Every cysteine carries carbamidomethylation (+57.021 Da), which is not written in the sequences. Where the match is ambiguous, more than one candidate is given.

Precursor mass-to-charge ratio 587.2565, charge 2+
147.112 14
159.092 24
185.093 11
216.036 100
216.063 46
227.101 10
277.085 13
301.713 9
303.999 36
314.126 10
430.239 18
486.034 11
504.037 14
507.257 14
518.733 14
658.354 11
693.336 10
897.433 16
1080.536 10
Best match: M[+15.9949]EGFWSSWK (secure, 99%)
PTMs: oxidation on M1 | Molecular formula: C55H72N12O15S | Precursor mass error: +2.0 ppm | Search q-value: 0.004 | Protein match: Reticulon (rtn1b, Q5TZI1) | Organism: Danio rerio | Measured neutral mass: 1172.498 Da | Stretches of unproven order: M1-E2, G3-F4, S6-W8
Peak annotations: {"y1": 147.11, "immonium W": 159.09, "b2": 277.09, "y4": 507.26, "y5": 693.34, "y7": 897.43}

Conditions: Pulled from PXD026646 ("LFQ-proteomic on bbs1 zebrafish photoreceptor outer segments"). The sample originates from Danio rerio. Outer segments isolated from dissected retinae, sucrose gradient enrichment, iST kit digestion (trypsin), iRT spike-in; nanoLC C18 (M-Class) on Q Exactive HF-X, DDA top20 HCD, label-free quantification. The digestion used trypsin. Fragmentation by HCD.